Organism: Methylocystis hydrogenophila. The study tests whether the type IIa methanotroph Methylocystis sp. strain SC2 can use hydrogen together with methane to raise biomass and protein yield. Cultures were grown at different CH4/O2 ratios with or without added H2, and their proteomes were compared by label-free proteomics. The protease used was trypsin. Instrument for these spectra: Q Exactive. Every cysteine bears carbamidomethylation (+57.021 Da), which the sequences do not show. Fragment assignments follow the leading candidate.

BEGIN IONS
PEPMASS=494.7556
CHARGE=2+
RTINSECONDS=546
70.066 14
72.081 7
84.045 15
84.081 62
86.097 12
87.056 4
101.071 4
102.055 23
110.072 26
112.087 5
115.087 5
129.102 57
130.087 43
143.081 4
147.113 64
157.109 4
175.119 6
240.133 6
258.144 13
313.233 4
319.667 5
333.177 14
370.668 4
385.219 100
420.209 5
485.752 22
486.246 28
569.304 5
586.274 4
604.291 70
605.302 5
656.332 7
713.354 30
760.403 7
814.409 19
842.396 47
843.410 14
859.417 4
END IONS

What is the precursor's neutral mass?
The value is 987.497 Da, the product of (m/z − 1.00728) and 2.

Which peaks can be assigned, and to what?
ion	m/z
imm. P	70.066
imm. E-H2O	84.045
imm. K-NH3	84.081
imm. L/I	86.097
imm. E	102.055
imm. R-NH3	112.087
y1-H2O	129.102
y1-NH3	130.087
y1	147.113
y2-H2O	258.144
b6-H2O++	319.667
y3	333.177
b3	385.219
y4	420.209
parent-H2O++	485.752
parent-NH3++	486.246
b5	569.304
y6	604.291
b6	656.332
b7	713.354
a8	814.409
b8	842.396

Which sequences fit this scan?
RIDPSSGEK
Confidence: 99%

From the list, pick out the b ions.
b3, b5, b6, b7 and b8.

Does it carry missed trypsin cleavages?
Cleavage was missed after R1, for a total of 1.

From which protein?
AI-2E family transporter (F7D13_13315, A0ABX6EJR0, Methylocystis rosea), residues 203 to 211; it is shared, with other genes numbering 1.